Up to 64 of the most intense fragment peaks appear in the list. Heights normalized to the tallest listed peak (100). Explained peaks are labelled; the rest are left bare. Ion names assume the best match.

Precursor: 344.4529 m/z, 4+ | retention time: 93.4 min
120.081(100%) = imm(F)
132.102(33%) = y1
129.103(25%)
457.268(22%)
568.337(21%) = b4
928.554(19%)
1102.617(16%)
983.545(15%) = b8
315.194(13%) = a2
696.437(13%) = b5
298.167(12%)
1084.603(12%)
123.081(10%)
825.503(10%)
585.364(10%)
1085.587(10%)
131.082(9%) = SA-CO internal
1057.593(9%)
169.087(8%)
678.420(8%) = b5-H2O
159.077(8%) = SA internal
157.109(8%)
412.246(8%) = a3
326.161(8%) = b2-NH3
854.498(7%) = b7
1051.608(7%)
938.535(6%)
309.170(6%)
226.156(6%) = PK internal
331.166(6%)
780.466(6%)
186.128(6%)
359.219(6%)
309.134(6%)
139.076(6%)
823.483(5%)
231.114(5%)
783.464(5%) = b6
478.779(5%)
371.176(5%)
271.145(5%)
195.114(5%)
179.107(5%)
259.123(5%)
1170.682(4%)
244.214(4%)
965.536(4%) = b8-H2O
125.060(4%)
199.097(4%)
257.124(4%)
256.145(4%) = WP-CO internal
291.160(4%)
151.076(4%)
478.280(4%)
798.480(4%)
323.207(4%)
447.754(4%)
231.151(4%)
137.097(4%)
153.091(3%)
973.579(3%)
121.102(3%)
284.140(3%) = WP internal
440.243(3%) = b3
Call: RWPKKSAEFLL (prob. 0.99)
Mods: none
Formula: C66H103N17O15
Theoretical neutral mass: 1373.7820 Da
Explained intensity: 45%
Backbone bonds with an ion: 7 of 10
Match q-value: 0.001
Taxon: Homo sapiens
Observed mass: 1373.782 Da
Stretches of unproven order: R1-P3, F9-L10

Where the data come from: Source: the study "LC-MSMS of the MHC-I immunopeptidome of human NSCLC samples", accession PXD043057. The biological source of the sample is Homo sapiens. Conditions of this sample: material: lung tumor tissue; clinical group: non-small cell lung carcinoma; extract: MHC class I immunoprecipitation (W6/32), eluted peptides. Was there a digestion step? No, the peptides were measured without protease treatment. Data acquired on orbitrap.